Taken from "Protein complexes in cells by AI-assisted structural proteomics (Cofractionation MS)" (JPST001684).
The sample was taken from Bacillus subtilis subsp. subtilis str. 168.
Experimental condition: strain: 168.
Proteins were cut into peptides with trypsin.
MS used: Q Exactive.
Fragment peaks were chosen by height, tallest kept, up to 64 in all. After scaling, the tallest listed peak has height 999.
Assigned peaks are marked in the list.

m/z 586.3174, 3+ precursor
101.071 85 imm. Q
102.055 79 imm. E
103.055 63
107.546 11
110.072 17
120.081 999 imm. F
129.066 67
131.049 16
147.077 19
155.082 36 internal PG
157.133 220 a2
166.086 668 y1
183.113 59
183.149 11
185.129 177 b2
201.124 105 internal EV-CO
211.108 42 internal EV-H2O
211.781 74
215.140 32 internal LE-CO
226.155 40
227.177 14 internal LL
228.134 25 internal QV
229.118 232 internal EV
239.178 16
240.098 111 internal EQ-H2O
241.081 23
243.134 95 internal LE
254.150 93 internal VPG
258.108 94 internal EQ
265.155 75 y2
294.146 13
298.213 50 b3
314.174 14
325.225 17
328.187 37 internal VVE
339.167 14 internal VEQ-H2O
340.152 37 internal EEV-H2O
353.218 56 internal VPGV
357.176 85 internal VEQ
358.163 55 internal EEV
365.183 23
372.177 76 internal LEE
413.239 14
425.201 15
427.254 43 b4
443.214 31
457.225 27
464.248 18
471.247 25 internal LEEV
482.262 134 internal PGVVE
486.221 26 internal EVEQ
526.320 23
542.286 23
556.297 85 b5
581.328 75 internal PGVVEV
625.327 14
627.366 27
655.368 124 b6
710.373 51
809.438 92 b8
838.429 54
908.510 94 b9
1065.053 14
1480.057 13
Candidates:
1. ALLEEVPGVVEVEQVF: 0.99
Chemical formula: C81H129N17O26 | Monoisotopic mass: 1755.9295 Da | Mass error: +0.5 ppm | Backbone bonds with an ion: 9 of 15 | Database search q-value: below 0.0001 | Neutral mass: 1755.930 Da | Stretches of unproven order: A1-L2, P7-G8, V10-Q14